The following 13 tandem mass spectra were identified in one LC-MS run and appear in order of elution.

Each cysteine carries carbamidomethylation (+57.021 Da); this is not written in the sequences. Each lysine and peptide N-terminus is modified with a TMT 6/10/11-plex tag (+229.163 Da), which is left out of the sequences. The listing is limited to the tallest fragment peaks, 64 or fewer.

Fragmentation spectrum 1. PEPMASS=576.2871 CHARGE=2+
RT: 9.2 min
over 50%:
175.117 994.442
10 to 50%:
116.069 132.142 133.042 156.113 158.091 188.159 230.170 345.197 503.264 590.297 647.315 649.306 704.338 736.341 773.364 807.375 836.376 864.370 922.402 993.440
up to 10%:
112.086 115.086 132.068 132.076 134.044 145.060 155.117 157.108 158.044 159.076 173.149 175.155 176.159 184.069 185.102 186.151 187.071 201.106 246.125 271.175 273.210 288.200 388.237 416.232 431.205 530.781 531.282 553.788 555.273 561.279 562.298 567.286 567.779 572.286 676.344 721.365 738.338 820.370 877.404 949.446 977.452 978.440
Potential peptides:
  DASSGGCIR - confident, 99%
Chemical formula: C42[13C]4H79N14[15N]O17S | Share of listed intensity explained: 60% | Bond coverage: 8 of 8
Annotated peaks:
112.086: immonium R-17
133.042: immonium C(cam)
134.044: immonium C(cam) 13C
145.060: internal-SG
157.108: y1-18
158.091: y1-17
159.076: internal-AS
175.117: y1
230.170: cleaved tag
271.175: y2-17
288.200: y2
345.197: b1
388.237: a2
416.232: b2
431.205: y3-17
503.264: b3
562.298: a4
567.286: precursor-18(2+)
572.286: b4-18
590.297: b4
647.315: b5
649.306: y6
676.344: a6
704.338: b6
736.341: y7
807.375: y8
836.376: a7
864.370: b7
977.452: b8

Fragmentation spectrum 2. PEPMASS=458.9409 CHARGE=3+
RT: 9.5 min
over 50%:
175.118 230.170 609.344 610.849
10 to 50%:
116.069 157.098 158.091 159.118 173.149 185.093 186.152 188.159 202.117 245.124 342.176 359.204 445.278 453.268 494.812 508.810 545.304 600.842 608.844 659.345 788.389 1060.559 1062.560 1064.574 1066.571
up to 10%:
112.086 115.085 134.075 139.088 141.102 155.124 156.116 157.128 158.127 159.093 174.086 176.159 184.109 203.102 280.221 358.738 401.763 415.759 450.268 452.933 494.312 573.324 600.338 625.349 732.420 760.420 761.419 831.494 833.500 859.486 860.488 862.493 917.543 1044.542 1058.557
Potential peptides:
  KENSVPSR - confident, 99%
Chemical formula: C53[13C]8H105N15[15N]2O18 | Share of listed intensity explained: 39% | Bond coverage: 6 of 7
Annotated peaks:
112.086: immonium R-17
158.091: y1-17
159.093: y1-17 13C
175.118: y1
230.170: cleaved tag
245.124: y2-17
342.176: y3-17
358.738: b2(2+)
359.204: y3
415.759: b3(2+)
450.268: b4-18(2+)
452.933: precursor-18(3+)
453.268: precursor-17(3+)
508.810: b5(2+)
545.304: y5
659.345: y6
788.389: y7
917.543: b4

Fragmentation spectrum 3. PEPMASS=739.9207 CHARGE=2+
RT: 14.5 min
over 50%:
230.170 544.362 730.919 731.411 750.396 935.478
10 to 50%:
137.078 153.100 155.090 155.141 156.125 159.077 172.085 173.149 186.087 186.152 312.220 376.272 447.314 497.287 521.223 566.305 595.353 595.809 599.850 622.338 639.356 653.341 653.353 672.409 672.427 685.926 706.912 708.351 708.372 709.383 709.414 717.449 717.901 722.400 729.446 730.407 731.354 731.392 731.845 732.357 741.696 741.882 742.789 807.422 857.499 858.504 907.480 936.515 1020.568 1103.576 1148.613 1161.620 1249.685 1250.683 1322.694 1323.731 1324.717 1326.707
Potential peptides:
  TQYQGQPAK - confident, 99%
Chemical formula: C60[13C]8H109N15[15N]2O19 | Share of listed intensity explained: 54% | Bond coverage: 8 of 8
Annotated peaks:
186.087: internal-QG
230.170: cleaved tag
376.272: y1
447.314: y2
544.362: y3
566.305: y8-17(2+)
622.338: b3
672.427: y4
722.400: a4
729.446: y5
730.919: precursor-18(2+)
731.411: precursor-17(2+)
750.396: b4
807.422: b5
857.499: y6
907.480: a6
935.478: b6
1020.568: y7
1103.576: b8
1148.613: y8

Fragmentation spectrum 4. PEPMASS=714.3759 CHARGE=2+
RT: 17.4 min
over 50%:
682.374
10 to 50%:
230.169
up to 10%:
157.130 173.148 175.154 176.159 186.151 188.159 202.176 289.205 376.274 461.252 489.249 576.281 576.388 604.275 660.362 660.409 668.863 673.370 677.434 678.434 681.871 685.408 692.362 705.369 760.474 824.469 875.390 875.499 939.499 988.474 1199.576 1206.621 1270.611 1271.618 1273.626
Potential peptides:
  SGDDM(+15.99)TSLK - confident, 99%
Chemical formula: C53[13C]8H104N12[15N]2O22S | Share of listed intensity explained: 78% | Bond coverage: 5 of 8
Annotated peaks:
230.169: cleaved tag
289.205: a1
376.274: y1
461.252: a3
489.249: b3
576.281: a4
576.388: y3
604.275: b4
660.409: y4-17
677.434: y4
682.374: precursor-64(2+)
705.369: precursor-18(2+)
760.474: y5-64
824.469: y5
875.390: b7-64
875.499: y6-64
939.499: y6
988.474: b8-64

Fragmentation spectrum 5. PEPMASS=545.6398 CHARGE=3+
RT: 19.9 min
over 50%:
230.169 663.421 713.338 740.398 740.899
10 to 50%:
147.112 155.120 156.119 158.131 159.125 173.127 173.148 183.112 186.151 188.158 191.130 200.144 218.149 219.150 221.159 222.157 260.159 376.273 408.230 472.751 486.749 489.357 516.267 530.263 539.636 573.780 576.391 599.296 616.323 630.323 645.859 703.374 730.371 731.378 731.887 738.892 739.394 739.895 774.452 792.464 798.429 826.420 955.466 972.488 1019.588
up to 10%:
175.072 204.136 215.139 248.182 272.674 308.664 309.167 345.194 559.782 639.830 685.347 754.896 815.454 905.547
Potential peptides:
  DRDNIESSIK - confident, 99%
Chemical formula: C63[13C]8H121N17[15N]2O24 | Share of listed intensity explained: 44% | Bond coverage: 8 of 9
Annotated peaks:
230.169: cleaved tag
308.664: b3(2+)
345.194: b1
376.273: y1
486.749: b6(2+)
489.357: y2
530.263: b7(2+)
539.636: precursor-18(3+)
573.780: b8(2+)
576.391: y3
599.296: b3-17
616.323: b3
630.323: b9(2+)
645.859: y9(2+)
663.421: y4
713.338: b4-17
730.371: b4
774.452: y5-18
792.464: y5
826.420: b5-17
905.547: y6
955.466: b6-17
972.488: b6
1019.588: y7

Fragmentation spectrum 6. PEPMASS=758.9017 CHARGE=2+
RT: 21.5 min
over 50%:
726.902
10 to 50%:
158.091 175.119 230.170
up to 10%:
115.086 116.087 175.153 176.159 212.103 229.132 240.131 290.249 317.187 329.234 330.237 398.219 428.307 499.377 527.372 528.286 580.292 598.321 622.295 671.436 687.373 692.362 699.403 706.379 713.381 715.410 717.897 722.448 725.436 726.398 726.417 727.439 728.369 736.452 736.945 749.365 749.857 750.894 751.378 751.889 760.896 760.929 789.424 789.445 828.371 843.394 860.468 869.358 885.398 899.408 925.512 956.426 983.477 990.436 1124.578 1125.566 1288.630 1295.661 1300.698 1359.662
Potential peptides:
  VVVM(+15.99)DAEGGPAAR - confident, 99%
Chemical formula: C61[13C]4H110N17[15N]O21S | Share of listed intensity explained: 61% | Bond coverage: 9 of 12
Annotated peaks:
158.091: y1-17
175.119: y1
212.103: internal-GGP
229.132: y2-17
230.170: cleaved tag
317.187: y3
329.234: b1
428.307: b2
499.377: a3
527.372: b3
528.286: y6
725.436: b5-64
726.902: precursor-64(2+)
728.369: y8
789.445: b5
843.394: y9
860.468: b6
925.512: b7-64
990.436: y10

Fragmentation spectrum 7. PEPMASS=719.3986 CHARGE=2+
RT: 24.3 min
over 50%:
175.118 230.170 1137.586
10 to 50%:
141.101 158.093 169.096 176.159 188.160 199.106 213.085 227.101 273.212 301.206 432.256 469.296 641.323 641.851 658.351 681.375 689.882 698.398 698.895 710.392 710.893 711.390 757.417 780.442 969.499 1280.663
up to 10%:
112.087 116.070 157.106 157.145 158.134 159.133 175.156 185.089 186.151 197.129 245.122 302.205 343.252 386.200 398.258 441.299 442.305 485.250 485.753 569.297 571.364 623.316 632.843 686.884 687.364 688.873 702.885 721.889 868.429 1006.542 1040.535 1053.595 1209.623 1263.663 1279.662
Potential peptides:
  APAPDVPEAVSR - confident, 99%
Chemical formula: C60[13C]4H105N16[15N]O20 | Share of listed intensity explained: 74% | Bond coverage: 7 of 11
Annotated peaks:
112.087: immonium R-17
141.101: internal-PA-28
157.106: y1-18
158.093: y1-17
169.096: internal-PA
175.118: y1
197.129: internal-VP
199.106: internal-PE-28
213.085: internal-PD
227.101: internal-PE
230.170: cleaved tag
245.122: y2-17
273.212: a1
301.206: b1
398.258: b2
432.256: y4
441.299: a3
469.296: b3
485.250: y9(2+)
569.297: y11(2+)
641.323: y6-17
658.351: y6
681.375: b5
710.392: precursor-18(2+)
710.893: precursor-18(2+) 13C
711.390: precursor-18(2+) 13C2
757.417: y7
780.442: b6
969.499: y9
1006.542: b8
1040.535: y10
1137.586: y11
1263.663: b11

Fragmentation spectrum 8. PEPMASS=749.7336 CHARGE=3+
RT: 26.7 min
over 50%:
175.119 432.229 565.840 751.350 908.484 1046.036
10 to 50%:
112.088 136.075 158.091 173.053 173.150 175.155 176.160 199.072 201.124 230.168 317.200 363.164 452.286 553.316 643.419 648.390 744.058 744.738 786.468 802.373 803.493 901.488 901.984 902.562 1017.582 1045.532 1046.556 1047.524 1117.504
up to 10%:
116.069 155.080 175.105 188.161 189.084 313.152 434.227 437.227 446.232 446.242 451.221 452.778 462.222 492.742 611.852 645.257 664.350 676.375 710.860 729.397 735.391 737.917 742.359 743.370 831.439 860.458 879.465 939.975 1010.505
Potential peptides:
  SDPGSEVTDIDVKPSSR - confident, 99%
Chemical formula: C89[13C]8H161N23[15N]2O35 | Share of listed intensity explained: 52% | Bond coverage: 10 of 16
Annotated peaks:
112.088: immonium R-17
155.080: internal-PG
158.091: y1-17
175.119: y1
201.124: internal-VT
230.168: cleaved tag
317.200: b1
432.229: b2
446.232: y4
565.840: y8(2+)
744.058: precursor-17(3+)
786.468: y5-17
802.373: b6
803.493: y5
831.439: y13(2+)
901.488: b13(2+)
901.984: b13(2+) 13C
902.562: y6
908.484: y15(2+)
1017.582: y7
1117.504: b9

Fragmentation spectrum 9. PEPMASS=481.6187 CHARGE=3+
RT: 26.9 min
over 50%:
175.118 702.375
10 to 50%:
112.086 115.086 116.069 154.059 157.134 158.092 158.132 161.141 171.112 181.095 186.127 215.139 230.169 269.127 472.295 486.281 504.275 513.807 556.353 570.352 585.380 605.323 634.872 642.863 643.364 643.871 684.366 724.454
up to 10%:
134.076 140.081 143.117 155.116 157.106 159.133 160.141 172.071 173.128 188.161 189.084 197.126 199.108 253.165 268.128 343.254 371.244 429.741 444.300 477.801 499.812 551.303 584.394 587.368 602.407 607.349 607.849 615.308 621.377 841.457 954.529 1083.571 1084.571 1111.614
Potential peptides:
  IELRPTSIER - confident, 99%
Chemical formula: C60[13C]4H112N17[15N]O19 | Share of listed intensity explained: 57% | Bond coverage: 9 of 9
Annotated peaks:
112.086: immonium R-17
157.106: y1-18
158.092: y1-17
171.112: internal-PT-28
175.118: y1
181.095: internal-PT-18
189.084: internal-TS
199.108: internal-PT
230.169: cleaved tag
343.254: b1
371.244: b4(2+)
429.741: y7(2+)
444.300: a2
472.295: b2
486.281: y8(2+)
504.275: y4
513.807: b7(2+)
570.352: b8(2+)
585.380: b3
605.323: y5
634.872: b9(2+)
684.366: y6-18
702.375: y6
724.454: b4-17
841.457: y7-17
954.529: y8-17
1083.571: y9-17

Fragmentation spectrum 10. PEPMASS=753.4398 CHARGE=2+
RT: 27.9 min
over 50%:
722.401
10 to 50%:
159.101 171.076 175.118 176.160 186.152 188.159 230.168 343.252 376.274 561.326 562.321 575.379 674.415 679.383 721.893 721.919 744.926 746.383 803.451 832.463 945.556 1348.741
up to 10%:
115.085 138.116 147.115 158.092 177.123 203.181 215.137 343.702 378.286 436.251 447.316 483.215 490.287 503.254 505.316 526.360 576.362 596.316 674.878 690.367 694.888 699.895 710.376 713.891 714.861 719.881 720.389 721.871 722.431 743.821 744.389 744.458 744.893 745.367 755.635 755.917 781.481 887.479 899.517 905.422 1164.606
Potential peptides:
  TMVLEQQAK - confident, 99%
Chemical formula: C60[13C]8H118N14[15N]2O19S | Share of listed intensity explained: 27% | Bond coverage: 6 of 8
Annotated peaks:
230.168: cleaved tag
343.702: y4-17(2+)
376.274: y1
447.316: y2
561.326: b3
575.379: y3
674.415: b4
744.926: precursor-17(2+)
803.451: b5
832.463: y5
945.556: y6

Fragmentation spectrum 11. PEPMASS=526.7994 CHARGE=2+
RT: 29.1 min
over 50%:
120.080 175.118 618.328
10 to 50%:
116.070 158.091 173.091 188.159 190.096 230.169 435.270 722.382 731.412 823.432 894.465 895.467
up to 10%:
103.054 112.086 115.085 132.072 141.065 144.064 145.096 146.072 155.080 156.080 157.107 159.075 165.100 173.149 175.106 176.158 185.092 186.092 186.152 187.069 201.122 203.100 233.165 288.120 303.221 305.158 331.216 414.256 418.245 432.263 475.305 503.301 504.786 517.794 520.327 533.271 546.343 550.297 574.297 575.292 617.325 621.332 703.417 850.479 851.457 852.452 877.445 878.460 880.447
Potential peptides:
  TTADLFR - fairly confident, 95%
Chemical formula: C44[13C]4H78N11[15N]O14 | Share of listed intensity explained: 68% | Bond coverage: 6 of 6
Annotated peaks:
112.086: immonium R-17
120.080: immonium F
145.096: internal-TA-28
155.080: internal-TA-18
157.107: y1-18
158.091: y1-17
159.075: internal-AD-28
173.091: internal-TA
175.118: y1
187.069: internal-AD
230.169: cleaved tag
288.120: internal-TAD
303.221: a1
305.158: y2-17
331.216: b1
414.256: b2-18
418.245: y3-17
432.263: b2
435.270: y3
475.305: a3
503.301: b3
517.794: precursor-18(2+)
533.271: y4-17
550.297: y4
618.328: b4
621.332: y5
703.417: a5
722.382: y6
731.412: b5

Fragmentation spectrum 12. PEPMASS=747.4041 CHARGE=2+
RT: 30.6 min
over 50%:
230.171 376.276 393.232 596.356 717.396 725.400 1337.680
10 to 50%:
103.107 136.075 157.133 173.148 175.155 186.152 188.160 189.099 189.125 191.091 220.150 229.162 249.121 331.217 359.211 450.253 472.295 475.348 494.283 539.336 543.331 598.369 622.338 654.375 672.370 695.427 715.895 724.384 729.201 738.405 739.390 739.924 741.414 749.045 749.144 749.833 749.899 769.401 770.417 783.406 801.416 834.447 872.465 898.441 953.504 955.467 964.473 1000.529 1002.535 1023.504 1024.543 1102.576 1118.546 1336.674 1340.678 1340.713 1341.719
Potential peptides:
  YTQFEGYK - confident, 99%
Chemical formula: C65[13C]8H106N12[15N]2O19 | Share of listed intensity explained: 39% | Bond coverage: 7 of 7
Annotated peaks:
136.075: immonium Y
230.171: cleaved tag
376.276: y1
393.232: b1
494.283: b2
539.336: y2
596.356: y3
622.338: b3
725.400: y4
738.405: precursor-18(2+)
741.414: a4
769.401: b4
872.465: y5
898.441: b5
955.467: b6
1000.529: y6
1118.546: b7

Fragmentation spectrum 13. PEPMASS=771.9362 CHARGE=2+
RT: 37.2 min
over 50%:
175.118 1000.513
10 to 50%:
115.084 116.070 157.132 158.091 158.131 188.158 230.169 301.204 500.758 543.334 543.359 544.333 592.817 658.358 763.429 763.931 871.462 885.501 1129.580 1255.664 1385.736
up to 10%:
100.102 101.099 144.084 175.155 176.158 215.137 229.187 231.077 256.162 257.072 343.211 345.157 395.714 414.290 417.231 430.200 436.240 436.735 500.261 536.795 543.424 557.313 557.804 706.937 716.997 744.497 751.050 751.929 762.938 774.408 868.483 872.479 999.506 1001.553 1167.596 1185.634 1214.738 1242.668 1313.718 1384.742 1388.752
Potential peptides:
  ALEDNVEIAAIR - confident, 99%
Chemical formula: C64[13C]4H116N17[15N]O22 | Share of listed intensity explained: 55% | Bond coverage: 8 of 11
Annotated peaks:
158.091: y1-17
175.118: y1
230.169: cleaved tag
256.162: internal-IAA
301.204: b1
414.290: b2
543.334: b3
543.359: y5
658.358: b4
762.938: precursor-18(2+)
763.429: precursor-17(2+)
763.931: precursor-17(2+) 13C
868.483: y8-17
871.462: b6
885.501: y8
1000.513: b7
1129.580: y10
1167.596: b9-17
1242.668: y11
1255.664: b10

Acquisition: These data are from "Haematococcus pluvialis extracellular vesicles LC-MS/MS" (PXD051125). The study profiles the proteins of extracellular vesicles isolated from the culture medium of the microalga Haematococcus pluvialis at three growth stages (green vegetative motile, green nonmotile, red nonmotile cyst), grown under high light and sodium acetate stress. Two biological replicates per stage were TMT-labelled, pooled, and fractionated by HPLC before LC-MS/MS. Sample details: organism: Haematococcus pluvialis; material: extracellular vesicles from culture medium; treatment: high light (350 µmol/m2/s) and sodium acetate (45 mM) stress; extract: exosome protein extraction kit, tryptic peptides; method: TMT labelling, HPLC fractionation, LC-MS/MS. Protein digestion was performed with trypsin.